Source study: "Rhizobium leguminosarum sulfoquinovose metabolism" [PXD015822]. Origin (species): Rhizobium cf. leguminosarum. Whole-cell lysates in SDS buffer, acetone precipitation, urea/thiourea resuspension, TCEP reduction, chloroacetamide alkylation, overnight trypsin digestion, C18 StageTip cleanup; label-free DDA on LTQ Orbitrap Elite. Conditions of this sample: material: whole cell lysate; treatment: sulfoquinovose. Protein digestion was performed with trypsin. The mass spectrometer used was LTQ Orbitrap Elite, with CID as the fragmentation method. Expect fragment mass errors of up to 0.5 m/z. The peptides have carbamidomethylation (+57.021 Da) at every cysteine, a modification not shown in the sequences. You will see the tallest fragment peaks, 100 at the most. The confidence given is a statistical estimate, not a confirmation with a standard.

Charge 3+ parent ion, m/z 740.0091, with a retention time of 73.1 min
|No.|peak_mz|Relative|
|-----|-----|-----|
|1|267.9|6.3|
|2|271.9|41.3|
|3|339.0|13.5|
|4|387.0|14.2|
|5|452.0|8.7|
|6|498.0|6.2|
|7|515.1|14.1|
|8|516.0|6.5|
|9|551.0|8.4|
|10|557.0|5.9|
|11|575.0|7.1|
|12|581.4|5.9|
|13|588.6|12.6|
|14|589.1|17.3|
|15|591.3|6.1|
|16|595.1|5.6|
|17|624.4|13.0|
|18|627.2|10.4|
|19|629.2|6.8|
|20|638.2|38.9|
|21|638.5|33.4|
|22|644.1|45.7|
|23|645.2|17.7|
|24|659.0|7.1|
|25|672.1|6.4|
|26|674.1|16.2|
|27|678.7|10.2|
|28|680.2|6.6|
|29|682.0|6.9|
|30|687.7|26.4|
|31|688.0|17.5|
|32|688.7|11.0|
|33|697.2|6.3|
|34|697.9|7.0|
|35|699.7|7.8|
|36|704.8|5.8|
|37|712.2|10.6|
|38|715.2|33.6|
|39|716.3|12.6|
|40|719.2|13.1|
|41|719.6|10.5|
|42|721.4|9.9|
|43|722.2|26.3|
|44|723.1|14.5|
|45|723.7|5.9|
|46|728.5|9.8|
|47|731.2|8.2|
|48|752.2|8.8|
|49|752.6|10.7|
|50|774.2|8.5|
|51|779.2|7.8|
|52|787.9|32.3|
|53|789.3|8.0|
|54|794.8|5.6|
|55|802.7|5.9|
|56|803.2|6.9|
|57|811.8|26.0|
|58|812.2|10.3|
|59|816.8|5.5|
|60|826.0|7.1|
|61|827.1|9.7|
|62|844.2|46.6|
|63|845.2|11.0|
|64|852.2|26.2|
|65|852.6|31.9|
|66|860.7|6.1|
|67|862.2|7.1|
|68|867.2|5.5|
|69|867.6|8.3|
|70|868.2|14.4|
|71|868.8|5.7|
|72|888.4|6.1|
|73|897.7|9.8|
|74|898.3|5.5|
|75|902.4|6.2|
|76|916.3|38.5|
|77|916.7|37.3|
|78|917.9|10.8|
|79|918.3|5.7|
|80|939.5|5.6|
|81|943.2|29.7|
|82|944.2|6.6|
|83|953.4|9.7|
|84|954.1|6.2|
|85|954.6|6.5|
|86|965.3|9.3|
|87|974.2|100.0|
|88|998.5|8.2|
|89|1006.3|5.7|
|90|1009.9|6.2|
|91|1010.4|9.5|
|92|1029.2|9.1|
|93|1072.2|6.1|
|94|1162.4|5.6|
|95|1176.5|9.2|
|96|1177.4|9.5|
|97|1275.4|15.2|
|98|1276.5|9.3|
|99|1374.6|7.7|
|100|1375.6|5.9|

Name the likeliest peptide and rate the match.
1. LADHGYEGWFVVEAEQDPR (confidence 99%)

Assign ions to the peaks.
y2+ (271.9); y3+ (387.0); y4+ (515.1); y5+ (644.1); y6+ (715.2); y7+ (844.2); y8+ (943.2); y10++ (595.1); b9+ (1029.2); b10++ (589.1); b11+ (1275.4); b11++ (638.2); b12+ (1374.6); b12++ (687.7); b13++ (752.6); b14++ (787.9); b15++ (852.6); b16++ (916.3); b17++ (974.2); y4-NH3+ (498.0); y6-H2O+ (697.2); b12-H2O++ or y17+++ (678.7); y4+ iso1 (516.0); y5+ iso1 (645.2); y6+ iso1 (716.3); y7+ iso1 (845.2); y8+ iso1 (944.2); b11+ iso1 (1276.5); b12+ iso1 (1375.6)

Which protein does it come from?
Uncharacterized protein iolE (iolE, Q9L3H9, Rhizobium leguminosarum), residues 260 to 278 (shared; other genes: 9).